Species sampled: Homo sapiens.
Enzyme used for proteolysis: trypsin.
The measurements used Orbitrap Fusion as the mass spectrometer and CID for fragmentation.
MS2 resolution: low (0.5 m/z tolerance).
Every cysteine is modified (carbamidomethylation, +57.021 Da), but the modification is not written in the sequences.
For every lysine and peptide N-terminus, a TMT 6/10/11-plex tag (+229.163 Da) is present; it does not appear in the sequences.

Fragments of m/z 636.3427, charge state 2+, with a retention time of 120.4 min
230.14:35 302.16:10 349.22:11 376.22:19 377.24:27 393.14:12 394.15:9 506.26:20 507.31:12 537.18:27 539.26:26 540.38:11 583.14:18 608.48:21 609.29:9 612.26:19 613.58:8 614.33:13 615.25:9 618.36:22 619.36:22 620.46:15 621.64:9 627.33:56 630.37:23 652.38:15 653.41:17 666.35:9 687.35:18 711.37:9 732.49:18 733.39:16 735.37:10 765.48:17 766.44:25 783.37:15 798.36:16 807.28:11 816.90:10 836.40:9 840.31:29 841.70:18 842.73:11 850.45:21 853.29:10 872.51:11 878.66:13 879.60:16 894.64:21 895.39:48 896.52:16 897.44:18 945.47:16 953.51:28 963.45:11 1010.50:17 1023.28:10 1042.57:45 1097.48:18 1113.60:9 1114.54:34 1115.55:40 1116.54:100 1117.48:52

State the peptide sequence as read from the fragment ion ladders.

Precursor: m/z 636.3427; charge: 2+; neutral mass: 1270.671 Da.

Stepping through the b ions from the N-terminus, beginning from a proton (1.007):
b1 377.24: +376.23 = F with the terminal +229.16
b2 537.18: +159.94 = C(+57.02)
b4 783.37: +246.19 = a gap (could be D + M, or F + V, or M(+15.99) + V, in either order)
b5 840.31: +56.94 = G
b6 953.51: +113.20 = L/I
b7 1010.50: +56.99 = G
b8 1097.48: +86.98 = S
From: last b ion; to: whole peptide (MH+ - H2O); difference: 156.19 = R

The steps fix FC[246.19 Da]GLGSR, where a mass stands for residues that they leave open. Each L may be isoleucine.

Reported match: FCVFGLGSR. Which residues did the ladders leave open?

- VF: calculated 246.137, observed 246.19
Total: 1270.670 Da calculated, 1270.671 Da from the precursor.

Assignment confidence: high
Ion assignments: 627.33 is parent-18^2, 895.39 is y8, 840.31 is b5, 953.51 is b6, 537.18 is b2, 377.24 is b1, 618.36 is b3-18 or y6-18, 1097.48 is b8, 1010.50 is b7, 896.52 is y8 isotope, 783.37 is b4, 349.22 is a1, 735.37 is y7